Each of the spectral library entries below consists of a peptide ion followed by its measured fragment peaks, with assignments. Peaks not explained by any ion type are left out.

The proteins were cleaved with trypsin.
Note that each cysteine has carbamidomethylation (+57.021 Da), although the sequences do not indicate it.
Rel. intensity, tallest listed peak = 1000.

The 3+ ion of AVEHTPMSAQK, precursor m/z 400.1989
> 129.102 ... 53 "y1-H2O"
> 143.118 ... 406 "a2"
> 147.113 ... 37 "y1"
> 171.111 ... 183 "b2"
> 249.096 ... 128 "internal-EH-H2O"
> 258.141 ... 80 "y2-NH3"
> 267.108 ... 295 "internal-EH"
> 275.169 ... 56 "y2"
> 346.205 ... 78 "y3"
> 350.145 ... 158 "internal-EHT-H2O"
> 366.177 ... 46 "internal-VEH"
> 368.152 ... 132 "internal-EHT"
> 433.239 ... 579 "y4"
> 437.216 ... 65 "b4"
> 538.260 ... 142 "b5"
> 555.270 ... 42 "y10-H2O(2+)"
> 661.333 ... 720 "y6"
> 744.368 ... 42 "y7-H2O"
> 762.378 ... 301 "y7"
> 881.436 ... 91 "y8-H2O"
> 899.440 ... 33 "y8"
> 1010.476 ... 658 "y9-H2O"
> 1028.480 ... 883 "y9"
> 1127.542 ... 401 "y10"
> 1198.587 ... 1000 "p"
Assignment confidence: confident, 99%

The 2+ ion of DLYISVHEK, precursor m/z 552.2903
> 201.125 ... 1000 "a2"
> 229.121 ... 306 "b2"
> 395.206 ... 159 "y3-H2O"
> 413.219 ... 323 "y3"
> 453.208 ... 188 "internal-SVHE"
> 512.292 ... 182 "y4"
> 599.306 ... 253 "y5"
> 712.398 ... 253 "y6"
> 810.413 ... 194 "b7-H2O"
> 875.459 ... 171 "y7"
Assignment confidence: confident, 99%

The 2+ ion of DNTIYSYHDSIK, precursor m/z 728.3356
> 110.074 ... 367 "immonium H"
> 136.077 ... 155 "immonium Y"
> 212.070 ... 227 "b2-H2O"
> 213.052 ... 140 "b2-NH3"
> 230.079 ... 848 "b2"
> 253.094 ... 525 "internal-HD"
> 303.133 ... 171 "a3"
> 313.116 ... 1000 "b3-H2O"
> 331.127 ... 411 "b3"
> 340.126 ... 157 "internal-HDS"
> 347.227 ... 189 "y3"
> 462.250 ... 250 "y4"
> 503.183 ... 343 "internal-SYHD"
> 599.312 ... 243 "y5"
> 849.401 ... 351 "y7"
> 1012.486 ... 411 "y8"
Assignment confidence: confident, 99%

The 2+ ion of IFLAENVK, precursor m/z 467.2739
> 129.103 ... 101 "y1-H2O"
> 130.089 ... 84 "y1-NH3"
> 147.114 ... 92 "y1"
> 186.123 ... 122 "internal-NV-CO"
> 214.119 ... 66 "internal-NV"
> 233.168 ... 1000 "a2"
> 244.093 ... 184 "internal-EN"
> 246.185 ... 118 "y2"
> 261.160 ... 250 "b2"
> 315.131 ... 424 "internal-AEN"
> 332.195 ... 88 "internal-FLA"
> 360.228 ... 230 "y3"
> 471.258 ... 88 "y4-H2O"
> 489.259 ... 95 "y4"
> 560.302 ... 499 "y5"
> 673.386 ... 701 "y6"
> 820.457 ... 251 "y7"
Assignment confidence: confident, 99%